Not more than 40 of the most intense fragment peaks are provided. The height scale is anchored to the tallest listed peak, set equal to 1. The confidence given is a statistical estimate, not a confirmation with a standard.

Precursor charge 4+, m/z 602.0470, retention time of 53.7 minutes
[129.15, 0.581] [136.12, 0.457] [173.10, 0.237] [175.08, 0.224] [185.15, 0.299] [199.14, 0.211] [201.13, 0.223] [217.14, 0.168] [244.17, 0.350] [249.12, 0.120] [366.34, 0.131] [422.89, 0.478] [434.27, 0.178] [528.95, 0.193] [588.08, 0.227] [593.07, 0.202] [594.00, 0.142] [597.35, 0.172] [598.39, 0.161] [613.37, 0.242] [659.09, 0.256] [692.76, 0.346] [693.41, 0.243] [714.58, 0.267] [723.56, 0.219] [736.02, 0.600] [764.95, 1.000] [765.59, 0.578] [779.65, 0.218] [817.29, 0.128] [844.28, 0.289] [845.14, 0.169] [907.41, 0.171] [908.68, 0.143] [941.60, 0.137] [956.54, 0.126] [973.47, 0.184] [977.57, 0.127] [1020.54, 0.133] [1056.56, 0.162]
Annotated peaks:
m/z 175.08: y1
m/z 366.34: y6++
m/z 422.89: y7++
m/z 1056.56: y9
m/z 528.95: y9++
m/z 659.09: y11++
m/z 779.65: y13++
m/z 908.68: y15++
m/z 973.47: y16++
m/z 692.76: y17+++
m/z 736.02: y18+++
m/z 764.95: y19+++
m/z 201.13: b2
m/z 173.10: a2
m/z 844.28: y7 or y14++
Best hit: ISEMEEELKM[Oxidation]LPDLKADNQR
Match confidence: leaning
Not ruled out: ISEM[Oxidation]EEELKMLPDLKADNQR [doubtful]
Protein: Protein phosphatase 1 regulatory subunit 12A (Ppp1r12a, Q9DBR7)

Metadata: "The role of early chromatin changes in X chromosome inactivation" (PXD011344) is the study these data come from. The sample originates from Mus musculus. Recorded for this sample: strain: TX1072 female embryonic stem cell line or derived clone; material: embryonic stem cell nuclear extract; extract: anti-FLAG immunoprecipitation, on-bead digest. Proteins were digested with trypsin. Acquisition: HCD on Orbitrap Fusion. Fragment masses are of low resolution, good to about 0.5 m/z.